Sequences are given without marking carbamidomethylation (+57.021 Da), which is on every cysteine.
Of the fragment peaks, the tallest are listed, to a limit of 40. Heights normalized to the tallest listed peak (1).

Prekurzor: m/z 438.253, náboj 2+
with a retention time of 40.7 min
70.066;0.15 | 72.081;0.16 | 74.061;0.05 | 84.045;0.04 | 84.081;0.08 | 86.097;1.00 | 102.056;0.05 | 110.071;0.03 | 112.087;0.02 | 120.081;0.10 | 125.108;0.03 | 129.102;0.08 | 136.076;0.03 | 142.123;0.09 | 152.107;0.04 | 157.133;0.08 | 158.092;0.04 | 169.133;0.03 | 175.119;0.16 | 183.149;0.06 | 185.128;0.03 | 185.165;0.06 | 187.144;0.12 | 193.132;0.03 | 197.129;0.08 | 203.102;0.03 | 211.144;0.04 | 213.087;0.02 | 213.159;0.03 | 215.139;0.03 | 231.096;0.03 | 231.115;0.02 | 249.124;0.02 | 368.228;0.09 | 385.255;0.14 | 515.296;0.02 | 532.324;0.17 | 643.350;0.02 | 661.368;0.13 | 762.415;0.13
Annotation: 70.066 = P immonium, 74.061 = T immonium, 84.045 = E-H2O immonium, 86.097 = L/I immonium, 102.056 = E immonium, 112.087 = R-NH3 immonium, 120.081 = F immonium, 158.092 = y1-NH3, 175.119 = y1, 183.149 = int. PL-CO, 187.144 = a2, 197.129 = b2-H2O, 203.102 = int. TE-CO, 211.144 = int. PL, 213.087 = int. TE-H2O, 215.139 = b2, 231.096 = int. TE, 368.228 = y3-NH3, 385.255 = y3, 515.296 = y4-NH3, 532.324 = y4, 643.350 = y5-H2O, 661.368 = y5, 762.415 = y6
Putative peptide: LTEFPLR (high, 99%)
PTMs: none
Matched intensity: 76%
Protein match: SPARC (Sparc, P16975)
Position in protein: 158-164
Stretches of unproven order: P5-L6

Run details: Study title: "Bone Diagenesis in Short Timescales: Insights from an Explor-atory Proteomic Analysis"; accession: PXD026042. The biological material was derived from Rattus rattus. Recorded for this sample: material: limb bone; extract: acid-insoluble guanidine hydrochloride extract. The enzyme used for digestion was trypsin. Instrument used: Q Exactive HF.